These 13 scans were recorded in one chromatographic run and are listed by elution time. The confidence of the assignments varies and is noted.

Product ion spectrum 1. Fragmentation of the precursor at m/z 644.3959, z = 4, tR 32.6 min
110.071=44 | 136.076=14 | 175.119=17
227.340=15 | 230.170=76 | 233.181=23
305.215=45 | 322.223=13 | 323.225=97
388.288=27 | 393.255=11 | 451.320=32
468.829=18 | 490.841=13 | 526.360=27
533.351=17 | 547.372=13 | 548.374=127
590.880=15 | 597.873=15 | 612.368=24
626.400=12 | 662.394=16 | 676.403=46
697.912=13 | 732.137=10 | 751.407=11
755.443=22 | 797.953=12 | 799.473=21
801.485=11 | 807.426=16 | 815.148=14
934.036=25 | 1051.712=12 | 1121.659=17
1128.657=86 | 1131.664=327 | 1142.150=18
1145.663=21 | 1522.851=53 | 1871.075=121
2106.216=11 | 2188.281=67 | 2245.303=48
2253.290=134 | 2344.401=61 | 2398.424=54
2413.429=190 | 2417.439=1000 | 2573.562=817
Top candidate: K(+304.21)K(+304.21)AEEEAEAK(+304.21)PK(+304.21)
Assignment confidence: 65%
Other candidates: (+304.21)-KK(+304.21)AEEEAEAK(+304.21)PK(+304.21) (confidence 25%)
Localization is not certain.
From protein: Probable ATP-dependent RNA helicase DDX23 (Ddx23, A6KC96); Neutral mass: 2573.554 Da
Peak labels under the best match:
305.215	cleaved tag
451.320	y1
468.829	b3++
490.841	y3++
526.360	y4++
533.351	b4++
548.374	y2
590.880	y5++
597.873	b5++
626.400	y6++
662.394	b6++
676.403	b10+++
697.912	b7++
755.443	y8++
797.953	b9++
1051.712	y4

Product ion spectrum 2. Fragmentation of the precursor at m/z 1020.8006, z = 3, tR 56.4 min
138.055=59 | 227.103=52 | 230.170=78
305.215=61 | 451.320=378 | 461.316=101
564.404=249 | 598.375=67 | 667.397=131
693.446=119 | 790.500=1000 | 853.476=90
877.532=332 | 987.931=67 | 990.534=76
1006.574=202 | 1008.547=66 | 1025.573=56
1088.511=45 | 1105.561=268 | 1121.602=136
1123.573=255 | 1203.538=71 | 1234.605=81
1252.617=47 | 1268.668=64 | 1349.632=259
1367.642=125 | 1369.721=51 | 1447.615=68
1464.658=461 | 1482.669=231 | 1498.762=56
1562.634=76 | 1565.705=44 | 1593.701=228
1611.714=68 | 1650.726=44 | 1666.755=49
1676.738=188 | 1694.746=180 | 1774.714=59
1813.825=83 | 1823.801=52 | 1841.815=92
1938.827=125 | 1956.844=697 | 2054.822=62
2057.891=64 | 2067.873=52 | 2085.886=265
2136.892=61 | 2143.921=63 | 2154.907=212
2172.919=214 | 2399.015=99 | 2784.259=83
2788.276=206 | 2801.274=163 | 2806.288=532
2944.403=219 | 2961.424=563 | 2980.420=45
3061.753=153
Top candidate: (+304.21)-RHS(+79.97)WHDEDDETFDESPELK(+304.21)
Assignment confidence: 85%
Other candidates: something unlisted (confidence 15%)
Calculated mass: 3059.3795 Da; From protein: Protein piccolo (Pclo, Q9JKS6); Neutral mass: 3059.380 Da; Order not fixed by the main ion series: S3-H5, E7-D8
Peak labels:
227.103	int. PE
305.215	cleaved tag
451.320	y1
461.316	b1
564.404	y2
598.375	b2
667.397	b3-H3PO4
693.446	y3
790.500	y4
853.476	b4-H3PO4
877.532	y5
990.534	b5-H3PO4
1006.574	y6
1088.511	b5
1105.561	b6-H3PO4
1121.602	y7
1203.538	b6
1234.605	b7-H3PO4
1268.668	y8
1349.632	b8-H3PO4
1369.721	y9
1447.615	b8
1464.658	b9-H3PO4
1498.762	y10
1562.634	b9
1593.701	b10-H3PO4
1694.746	b11-H3PO4
1774.714	b11-H2O
1841.815	b12-H3PO4
1956.844	b13-H3PO4
2054.822	b13
2085.886	b14-H3PO4
2172.919	b15-H3PO4
2399.015	b17-H3PO4

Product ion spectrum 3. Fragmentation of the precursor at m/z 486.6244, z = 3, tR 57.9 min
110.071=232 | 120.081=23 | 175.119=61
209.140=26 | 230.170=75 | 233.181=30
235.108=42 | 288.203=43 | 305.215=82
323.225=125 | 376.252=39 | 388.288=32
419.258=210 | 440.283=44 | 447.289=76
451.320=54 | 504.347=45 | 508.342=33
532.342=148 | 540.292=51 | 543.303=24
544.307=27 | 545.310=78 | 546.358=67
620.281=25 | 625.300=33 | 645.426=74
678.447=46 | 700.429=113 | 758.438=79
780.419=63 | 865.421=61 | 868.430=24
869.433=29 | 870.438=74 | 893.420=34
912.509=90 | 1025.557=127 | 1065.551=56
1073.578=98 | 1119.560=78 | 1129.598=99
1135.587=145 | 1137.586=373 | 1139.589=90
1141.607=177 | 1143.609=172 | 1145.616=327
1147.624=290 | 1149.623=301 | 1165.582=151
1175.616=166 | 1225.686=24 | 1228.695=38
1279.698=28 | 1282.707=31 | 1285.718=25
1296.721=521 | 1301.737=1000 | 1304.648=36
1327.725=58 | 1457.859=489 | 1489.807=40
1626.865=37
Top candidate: (+304.21)-AAVPDAVGK(+304.21), carrying a sodium ion in place of a proton (+21.982 Da) at an undetermined site
Assignment confidence: 40%
Other candidates: something unlisted (confidence 60%)
Neutral mass: 1456.851 Da
Peak labels:
305.215	cleaved tag
376.252	b1
447.289	b2
451.320	y1
508.342	y2
546.358	b3
678.447	y4
780.419	b5
912.509	y6
1457.859	precursor

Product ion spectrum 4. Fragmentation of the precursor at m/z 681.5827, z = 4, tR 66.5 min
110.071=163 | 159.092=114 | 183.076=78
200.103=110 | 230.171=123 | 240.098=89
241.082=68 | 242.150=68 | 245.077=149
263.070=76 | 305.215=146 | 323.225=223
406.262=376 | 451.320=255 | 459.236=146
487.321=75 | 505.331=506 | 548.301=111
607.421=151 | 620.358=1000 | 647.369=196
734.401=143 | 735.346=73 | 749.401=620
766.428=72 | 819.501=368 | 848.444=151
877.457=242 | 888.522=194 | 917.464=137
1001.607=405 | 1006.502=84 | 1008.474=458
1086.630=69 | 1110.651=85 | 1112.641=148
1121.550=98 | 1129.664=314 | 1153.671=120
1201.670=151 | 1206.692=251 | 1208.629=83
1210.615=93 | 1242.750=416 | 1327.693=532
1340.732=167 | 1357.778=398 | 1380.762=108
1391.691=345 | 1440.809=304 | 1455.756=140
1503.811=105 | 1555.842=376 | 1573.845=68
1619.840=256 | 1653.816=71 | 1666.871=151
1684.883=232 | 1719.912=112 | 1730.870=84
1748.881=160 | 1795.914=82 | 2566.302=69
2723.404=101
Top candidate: (+304.21)-TVDEQEDM(+15.99)DLQIS(+79.97)PDRK(+304.21)
Assignment confidence: 99%
Calculated mass: 2722.3018 Da; Neutral mass: 2722.302 Da; Order not fixed by the main ion series: D7-M8, L10-S13, P14-D15
Peak labels:
242.150	int. LQ
245.077	int. DE
263.070	int. DM(+15.99)
305.215	cleaved tag
406.262	b1
451.320	y1
487.321	b2-H2O
505.331	b2
607.421	y2
620.358	b3
749.401	b4
819.501	y4
877.457	b5
888.522	y5-H3PO4
1001.607	y6-H3PO4
1006.502	b6
1129.664	y7-H3PO4
1210.615	y7-NH3
1242.750	y8-H3PO4
1340.732	y8
1357.778	y9-H3PO4
1455.756	y9
1619.840	y11-H3PO4
1653.816	y11-CH4SO
1748.881	y12-H3PO4

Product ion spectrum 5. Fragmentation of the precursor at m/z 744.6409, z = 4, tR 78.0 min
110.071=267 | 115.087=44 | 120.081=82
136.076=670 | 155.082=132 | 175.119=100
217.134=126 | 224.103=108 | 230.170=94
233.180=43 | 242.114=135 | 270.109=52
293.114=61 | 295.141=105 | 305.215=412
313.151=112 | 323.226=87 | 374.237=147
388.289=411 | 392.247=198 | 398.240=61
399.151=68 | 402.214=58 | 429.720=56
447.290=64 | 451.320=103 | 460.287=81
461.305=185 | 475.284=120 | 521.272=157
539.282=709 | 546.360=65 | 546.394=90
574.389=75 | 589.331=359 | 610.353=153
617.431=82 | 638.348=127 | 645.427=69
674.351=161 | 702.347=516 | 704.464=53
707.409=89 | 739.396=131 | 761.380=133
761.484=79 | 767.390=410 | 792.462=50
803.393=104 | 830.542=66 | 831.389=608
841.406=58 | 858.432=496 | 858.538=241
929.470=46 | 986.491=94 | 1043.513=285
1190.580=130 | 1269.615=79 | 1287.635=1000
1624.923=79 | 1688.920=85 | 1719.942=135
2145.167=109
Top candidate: (+304.21)-SM(+15.99)YEPGSALK(+304.21)PFGGAPGDELATR
Assignment confidence: 99%
Calculated mass: 2974.5356 Da; From protein: ARF GTPase-activating protein GIT1 (Git1, Q9Z272); Neutral mass: 2974.534 Da; Order not fixed by the main ion series: P5-L9, G17-D18, L20-T22
Peak labels:
120.081	imm F
136.076	imm Y
155.082	int. PG
175.119	y1
224.103	int. PGS-H2O
242.114	int. PGS
270.109	int. PGD
293.114	int. YE
305.215	cleaved tag
313.151	int. PGSA
392.247	b1
399.151	int. PGDE
429.720	y8++
460.287	y4
475.284	b2-CH4SO
521.272	b2-H2O
539.282	b2
546.394	int. LK(+304.21)
589.331	y5
617.431	int. ALK(+304.21)
638.348	b3-CH4SO
674.351	a3
702.347	b3
704.464	int. SALK(+304.21)
761.380	y7
767.390	b4-CH4SO
803.393	a4
831.389	b4
841.406	y8-NH3
858.432	y8
858.538	int. PGSALK(+304.21)
929.470	y9
986.491	y10
1043.513	y11
1190.580	y12
1269.615	y13-H2O
1287.635	y13
1624.923	b10-CH4SO
1688.920	b10
1719.942	y14
2145.167	y19

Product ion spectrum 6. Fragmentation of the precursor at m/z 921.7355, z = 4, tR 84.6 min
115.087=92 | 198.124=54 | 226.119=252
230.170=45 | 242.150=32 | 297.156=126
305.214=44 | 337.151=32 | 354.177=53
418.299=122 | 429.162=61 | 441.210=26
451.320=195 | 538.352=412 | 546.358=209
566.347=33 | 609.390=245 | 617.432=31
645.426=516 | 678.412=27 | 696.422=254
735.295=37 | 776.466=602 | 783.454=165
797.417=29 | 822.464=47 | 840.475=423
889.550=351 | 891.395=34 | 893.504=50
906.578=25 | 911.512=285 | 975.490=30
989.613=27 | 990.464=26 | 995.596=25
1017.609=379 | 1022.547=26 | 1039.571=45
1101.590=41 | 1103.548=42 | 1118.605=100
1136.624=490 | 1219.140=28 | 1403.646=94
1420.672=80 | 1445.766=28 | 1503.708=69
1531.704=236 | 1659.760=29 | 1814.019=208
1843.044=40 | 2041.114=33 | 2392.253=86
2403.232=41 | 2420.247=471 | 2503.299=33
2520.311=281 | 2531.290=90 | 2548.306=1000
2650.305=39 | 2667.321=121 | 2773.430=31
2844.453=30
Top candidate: (+304.21)-LQVMIQPSEDIVRPENGPEQ(-17.03)PQAGSSASK(+304.21)
Assignment confidence: 55%
Other candidates: (+304.21)-LQVMIQPSEDIVRPEN(-17.03)GPEQPQAGSSASK(+304.21) (confidence 15%); something unlisted (confidence 30%)
Localization is not certain.
Neutral mass: 3682.913 Da
Peak labels under the best match:
198.124	int. QP-CO
226.119	int. QP
242.150	int. IQ
297.156	int. PQA
305.214	cleaved tag
337.151	int. Q(-17.03)PQ
354.177	int. PQAG
418.299	b1
429.162	int. PSED
441.210	int. PQAGS
451.320	y1
538.352	y2
546.358	b2
609.390	y3
617.432	a3
645.426	b3
678.412	y4-H2O
696.422	y4
776.466	b4
783.454	y5
822.464	y6-H2O
840.475	y6
889.550	b5
893.504	y7-H2O
911.512	y7
989.613	a6
1017.609	b6
1022.547	y8-NH3
1039.571	y8
1118.605	y9-H2O
1136.624	y9
1219.140	b19++
1445.766	b10
1814.019	b13
2420.247	b19-NH3
2520.311	a20
2531.290	b20-NH3
2548.306	b20
2650.305	y23-NH3
2667.321	y23
2773.430	b22
2844.453	b23

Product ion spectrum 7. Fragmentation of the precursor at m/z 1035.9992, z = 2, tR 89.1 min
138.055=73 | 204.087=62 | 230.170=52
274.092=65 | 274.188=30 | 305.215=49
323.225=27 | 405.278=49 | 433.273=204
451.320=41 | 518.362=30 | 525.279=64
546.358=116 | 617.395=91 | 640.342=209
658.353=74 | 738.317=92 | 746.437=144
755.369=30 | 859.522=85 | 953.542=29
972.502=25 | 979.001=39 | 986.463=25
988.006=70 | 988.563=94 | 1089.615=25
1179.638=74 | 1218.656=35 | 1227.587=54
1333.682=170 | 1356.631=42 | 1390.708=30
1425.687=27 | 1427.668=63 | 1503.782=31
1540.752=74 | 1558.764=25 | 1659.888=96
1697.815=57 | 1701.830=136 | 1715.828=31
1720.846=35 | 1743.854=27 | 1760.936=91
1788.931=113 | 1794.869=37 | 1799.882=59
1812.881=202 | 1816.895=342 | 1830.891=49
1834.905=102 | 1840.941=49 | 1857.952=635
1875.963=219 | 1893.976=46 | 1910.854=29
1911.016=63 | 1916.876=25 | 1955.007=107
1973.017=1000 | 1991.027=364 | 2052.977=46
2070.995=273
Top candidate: (+304.21)-QLAELETEDGLRES(+79.97)P
Assignment confidence: 99%
Calculated mass: 2069.9843 Da; From protein: Myotubularin-related protein 9 (Mtmr9, A6K6G4); Neutral mass: 2069.984 Da; Order not fixed by the main ion series: S14-P15
Peak labels:
305.215	cleaved tag
405.278	a1
433.273	b1
518.362	a2
546.358	b2
617.395	b3
640.342	y6-H3PO4
738.317	y6
746.437	b4
755.369	y7-H3PO4
859.522	b5
988.563	b6
1089.615	b7
1218.656	b8
1227.587	y11-H3PO4
1333.682	b9
1356.631	y12-H3PO4
1390.708	b10
1427.668	y13-H3PO4
1503.782	b11
1540.752	y14-H3PO4
1659.888	b12
1760.936	a13
1788.931	b13
1857.952	b14-H3PO4
2070.995	precursor

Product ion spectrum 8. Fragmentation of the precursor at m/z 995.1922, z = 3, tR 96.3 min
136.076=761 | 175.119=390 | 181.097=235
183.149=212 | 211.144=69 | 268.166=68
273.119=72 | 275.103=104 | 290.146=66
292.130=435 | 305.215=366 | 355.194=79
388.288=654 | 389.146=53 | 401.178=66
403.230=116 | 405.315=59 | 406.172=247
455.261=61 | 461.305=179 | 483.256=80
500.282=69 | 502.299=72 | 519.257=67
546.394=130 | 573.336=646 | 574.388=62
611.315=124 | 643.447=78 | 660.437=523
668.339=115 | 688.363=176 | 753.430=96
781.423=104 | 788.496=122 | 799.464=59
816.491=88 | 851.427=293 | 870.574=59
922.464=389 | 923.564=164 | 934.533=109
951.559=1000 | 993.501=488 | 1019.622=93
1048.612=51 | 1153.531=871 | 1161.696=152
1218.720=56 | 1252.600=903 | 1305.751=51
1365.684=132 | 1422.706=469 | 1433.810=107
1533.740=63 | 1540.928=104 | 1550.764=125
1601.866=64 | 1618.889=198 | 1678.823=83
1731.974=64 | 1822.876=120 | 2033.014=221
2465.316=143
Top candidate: YQNLK(+304.21)PIGSGAQGIVC(+57.02)AAYDAVLDR
Assignment confidence: 99%
Calculated mass: 2982.5558 Da; From protein: Mitogen-activated protein kinase 10 (Mapk10, P49187); Neutral mass: 2982.555 Da; Order not fixed by the main ion series: Y1-Q2, G10-A11
Peak labels:
136.076	imm Y
175.119	y1
183.149	int. PI-CO
211.144	int. PI
268.166	int. PIG
273.119	y2-NH3
275.103	b2-NH3
290.146	y2
292.130	b2
305.215	cleaved tag
389.146	b3-NH3
403.230	y3
406.172	b3
483.256	int. PIGSGA
502.299	y4
519.257	b4
546.394	int. LK(+304.21)
573.336	y5
643.447	int. LK(+304.21)P
660.437	int. NLK(+304.21)
688.363	y6
788.496	int. QNLK(+304.21)
851.427	y7
922.464	y8
923.564	a5
934.533	b5-NH3
951.559	b5
993.501	y9
1048.612	b6
1153.531	y10
1161.696	b7
1218.720	b8
1252.600	y11
1305.751	b9
1365.684	y12
1422.706	y13
1433.810	b11
1533.740	y14-NH3
1550.764	y14
1601.866	b13-NH3
1618.889	b13
1678.823	y16
1731.974	b14
1822.876	y18
2033.014	y20
2465.316	y21

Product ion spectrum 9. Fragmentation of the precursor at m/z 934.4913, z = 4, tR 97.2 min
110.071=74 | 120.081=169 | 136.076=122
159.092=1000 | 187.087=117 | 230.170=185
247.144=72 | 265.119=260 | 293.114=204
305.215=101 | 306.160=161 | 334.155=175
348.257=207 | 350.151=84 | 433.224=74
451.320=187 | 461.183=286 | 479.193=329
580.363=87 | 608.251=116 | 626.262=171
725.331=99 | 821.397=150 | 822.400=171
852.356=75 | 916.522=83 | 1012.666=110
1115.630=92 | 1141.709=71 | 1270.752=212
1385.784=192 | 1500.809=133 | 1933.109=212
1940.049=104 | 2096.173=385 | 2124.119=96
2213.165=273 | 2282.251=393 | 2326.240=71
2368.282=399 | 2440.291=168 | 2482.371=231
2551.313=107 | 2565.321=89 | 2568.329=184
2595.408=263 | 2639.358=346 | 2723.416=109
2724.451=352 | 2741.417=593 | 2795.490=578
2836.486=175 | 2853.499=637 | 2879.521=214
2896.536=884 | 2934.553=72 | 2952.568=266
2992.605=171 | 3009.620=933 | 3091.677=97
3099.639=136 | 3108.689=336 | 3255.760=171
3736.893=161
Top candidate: EYWFVLTAENLSWYK(+304.21)DDEEK(+304.21)EK(+304.21)
Assignment confidence: 99%
Calculated mass: 3733.9337 Da; From protein: Dynamin-1 (Dnm1, P21575); Neutral mass: 3733.936 Da; Order not fixed by the main ion series: E1-Y2, L6-N10, L11-S12
Peak labels:
120.081	imm F
136.076	imm Y
159.092	imm W
265.119	a2
293.114	b2
305.215	cleaved tag
433.224	int. WFV
451.320	y1
461.183	b3-H2O
479.193	b3
580.363	y2
608.251	b4-H2O
626.262	b4
725.331	b5
1012.666	y3
1141.709	y4
1270.752	y5
1385.784	y6
1500.809	y7
1933.109	y8
2096.173	y9
2282.251	y10
2482.371	y12
2879.521	y16-H2O
2992.605	y17-H2O
3091.677	y18-H2O

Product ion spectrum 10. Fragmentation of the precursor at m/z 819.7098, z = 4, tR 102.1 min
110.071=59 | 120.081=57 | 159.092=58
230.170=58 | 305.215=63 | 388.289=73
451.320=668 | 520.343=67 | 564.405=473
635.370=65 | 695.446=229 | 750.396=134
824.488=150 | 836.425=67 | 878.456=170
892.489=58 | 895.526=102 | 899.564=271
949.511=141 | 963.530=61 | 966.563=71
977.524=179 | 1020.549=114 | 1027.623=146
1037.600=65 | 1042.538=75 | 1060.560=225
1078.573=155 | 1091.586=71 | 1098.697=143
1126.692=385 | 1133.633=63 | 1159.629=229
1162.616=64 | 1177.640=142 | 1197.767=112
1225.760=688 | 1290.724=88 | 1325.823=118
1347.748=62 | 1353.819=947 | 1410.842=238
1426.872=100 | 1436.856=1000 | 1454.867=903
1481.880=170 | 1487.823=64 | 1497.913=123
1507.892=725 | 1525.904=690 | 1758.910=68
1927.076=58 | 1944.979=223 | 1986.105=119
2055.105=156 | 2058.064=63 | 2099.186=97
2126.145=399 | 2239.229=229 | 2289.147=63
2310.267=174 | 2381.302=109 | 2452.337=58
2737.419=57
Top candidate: SK(+304.21)DDQVTVIGAGVTLHEALAAAEMLK(+304.21)
Assignment confidence: 99%
Calculated mass: 3274.8092 Da; From protein: Transketolase (Tkt, P50137); Neutral mass: 3274.810 Da; Order not fixed by the main ion series: S1-K2, A11-L15
Peak labels:
110.071	imm H
305.215	cleaved tag
451.320	y1
520.343	b2
564.405	y2
635.370	b3
695.446	y3
750.396	b4
824.488	y4
878.456	b5
895.526	y5
963.530	b16++
966.563	y6
977.524	b6
1037.600	y7
1060.560	b7-H2O
1078.573	b7
1159.629	b8-H2O
1177.640	b8
1290.724	b9
1347.748	b10
1487.823	y11
1986.105	y17
2055.105	b17
2099.186	y18
2126.145	b18
2239.229	b19
2310.267	b20
2381.302	b21
2452.337	b22

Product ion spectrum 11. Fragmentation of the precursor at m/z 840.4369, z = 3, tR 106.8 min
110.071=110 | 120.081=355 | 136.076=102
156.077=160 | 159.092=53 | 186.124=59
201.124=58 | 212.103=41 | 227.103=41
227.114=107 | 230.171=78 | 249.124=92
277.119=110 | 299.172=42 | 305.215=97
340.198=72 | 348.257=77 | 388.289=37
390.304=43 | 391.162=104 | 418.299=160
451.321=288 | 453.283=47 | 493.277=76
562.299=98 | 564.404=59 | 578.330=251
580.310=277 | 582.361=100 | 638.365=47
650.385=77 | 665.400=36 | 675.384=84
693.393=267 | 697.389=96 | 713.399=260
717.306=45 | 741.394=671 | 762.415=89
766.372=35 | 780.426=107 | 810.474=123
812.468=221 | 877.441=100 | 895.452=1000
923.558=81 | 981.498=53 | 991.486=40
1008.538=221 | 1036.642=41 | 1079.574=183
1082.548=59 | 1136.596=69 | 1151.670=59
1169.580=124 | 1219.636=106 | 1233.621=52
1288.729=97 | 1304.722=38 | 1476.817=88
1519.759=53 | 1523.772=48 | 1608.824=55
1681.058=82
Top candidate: (+304.21)-GMSISDLAGTLSTDDLNALIAH
Assignment confidence: 99%
Calculated mass: 2518.2910 Da; From protein: MICOS complex subunit Mic60 (Immt, Q3KR86); Neutral mass: 2518.289 Da; Order not fixed by the main ion series: G1-M2, T10-L11, D14-L16, N17-A18
Peak labels:
110.071	imm H
156.077	y1
201.124	int. SI
227.114	y2
299.172	int. LNA
305.215	cleaved tag
340.198	y3
453.283	y4
493.277	b2
562.299	b3-H2O
580.310	b3
638.365	y6
665.400	a4
675.384	b4-H2O
693.393	b4
762.415	b5-H2O
780.426	b5
877.441	b6-H2O
895.452	b6
981.498	y9
1008.538	b7
1079.574	b8
1082.548	y10
1136.596	b9
1169.580	y11
1219.636	b10-H2O

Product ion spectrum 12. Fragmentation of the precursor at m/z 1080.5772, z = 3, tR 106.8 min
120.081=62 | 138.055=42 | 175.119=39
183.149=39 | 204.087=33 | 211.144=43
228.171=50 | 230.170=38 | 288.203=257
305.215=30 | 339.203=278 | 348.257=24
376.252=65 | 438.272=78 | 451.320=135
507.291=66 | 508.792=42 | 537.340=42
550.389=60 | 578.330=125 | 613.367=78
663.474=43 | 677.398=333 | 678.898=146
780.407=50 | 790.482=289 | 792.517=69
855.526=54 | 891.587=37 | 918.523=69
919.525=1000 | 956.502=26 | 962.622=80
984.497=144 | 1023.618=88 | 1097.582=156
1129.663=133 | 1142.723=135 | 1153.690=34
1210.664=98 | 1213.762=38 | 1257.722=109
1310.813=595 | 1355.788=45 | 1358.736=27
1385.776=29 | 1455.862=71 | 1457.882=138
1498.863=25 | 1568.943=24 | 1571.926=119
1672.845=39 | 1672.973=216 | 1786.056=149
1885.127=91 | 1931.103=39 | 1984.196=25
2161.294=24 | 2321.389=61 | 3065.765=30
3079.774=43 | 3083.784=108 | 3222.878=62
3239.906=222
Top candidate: (+304.21)-TTSADGFILFNSGDGNDFIAVELVK(+304.21) at M+1
Assignment confidence: 40%
Other candidates: (+304.21)-TTSADGFILFN(+0.98)SGDGNNFIAVELVK(+304.21) at M+1 (confidence 15%); (+304.21)-TTSADGFILFNSGDGN(+0.98)NFIAVELVK(+304.21) at M+1 (confidence 15%); (+304.21)-TTSADGFILFNSGDGNN(+0.98)FIAVELVK(+304.21) at M+1 (confidence 15%)
Neutral mass: 3238.710 Da (M+1 peak)
Peak labels under the best match:
120.081	imm F
305.215	cleaved tag
451.320	y1
550.389	y2
663.474	y3
780.407	b5
792.517	y4
891.587	y5
956.502	a7
962.622	y6
984.497	b7
1097.582	b8
1210.664	b9

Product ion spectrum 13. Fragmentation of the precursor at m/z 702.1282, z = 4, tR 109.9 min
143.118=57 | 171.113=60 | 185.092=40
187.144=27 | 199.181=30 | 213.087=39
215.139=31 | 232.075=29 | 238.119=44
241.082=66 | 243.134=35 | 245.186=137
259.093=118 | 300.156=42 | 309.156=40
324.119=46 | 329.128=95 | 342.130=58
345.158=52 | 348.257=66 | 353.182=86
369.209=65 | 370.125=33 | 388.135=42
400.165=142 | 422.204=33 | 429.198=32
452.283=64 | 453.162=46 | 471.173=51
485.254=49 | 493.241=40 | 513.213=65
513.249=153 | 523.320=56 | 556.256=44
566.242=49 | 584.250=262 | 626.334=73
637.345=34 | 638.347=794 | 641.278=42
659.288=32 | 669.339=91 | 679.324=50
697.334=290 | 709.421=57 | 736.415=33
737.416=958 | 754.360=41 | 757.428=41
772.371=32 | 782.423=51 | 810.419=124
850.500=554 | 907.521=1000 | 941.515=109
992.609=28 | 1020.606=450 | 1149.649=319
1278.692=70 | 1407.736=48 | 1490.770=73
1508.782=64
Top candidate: (+304.21)-FADVLGLEEETLGSVPSPAC(+57.02)ALLL
Assignment confidence: 99%
Calculated mass: 2804.4842 Da; From protein: Ubiquitin carboxyl-terminal hydrolase isozyme L1 (Uchl1, Q00981); Neutral mass: 2804.484 Da; Order not fixed by the main ion series: L12-V15, P16-S17, P18-L22
Peak labels:
143.118	int. LG-CO
171.113	int. LG
185.092	int. PS
187.144	int. TL-CO
215.139	int. TL
232.075	int. AC(+57.02)
241.082	int. EE-H2O
243.134	int. LE
245.186	y2
259.093	int. EE
300.156	int. GLE
329.128	int. PAC(+57.02)
345.158	int. C(+57.02)AL
353.182	int. PSPA
370.125	int. EEE-H2O
388.135	int. EEE
400.165	int. PAC(+57.02)A
429.198	int. GLEE
452.283	b1
513.213	int. PSPAC(+57.02)
513.249	int. PAC(+57.02)AL
523.320	b2
584.250	int. PSPAC(+57.02)A
626.334	int. PAC(+57.02)ALL
638.347	b3
709.421	a4
737.416	b4
757.428	y7
850.500	b5
907.521	b6
941.515	y9
992.609	a7
1020.606	b7
1149.649	b8
1278.692	b9
1407.736	b10
1490.770	b11-H2O
1508.782	b11

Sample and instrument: Sampled organism(s): Rattus norvegicus. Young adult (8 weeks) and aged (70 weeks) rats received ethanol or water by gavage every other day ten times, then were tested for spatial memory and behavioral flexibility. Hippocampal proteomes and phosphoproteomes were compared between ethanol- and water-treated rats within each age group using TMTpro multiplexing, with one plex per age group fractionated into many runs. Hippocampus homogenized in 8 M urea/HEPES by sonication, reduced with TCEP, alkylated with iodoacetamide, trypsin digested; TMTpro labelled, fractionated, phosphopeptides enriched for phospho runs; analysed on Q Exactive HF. Sample details: material: hippocampus; time: young adult (8 weeks old at start); tmt mix: ethanol gavage and water gavage rats; fraction: 3. The proteins were cleaved with trypsin. MS instrument: Q Exactive HF.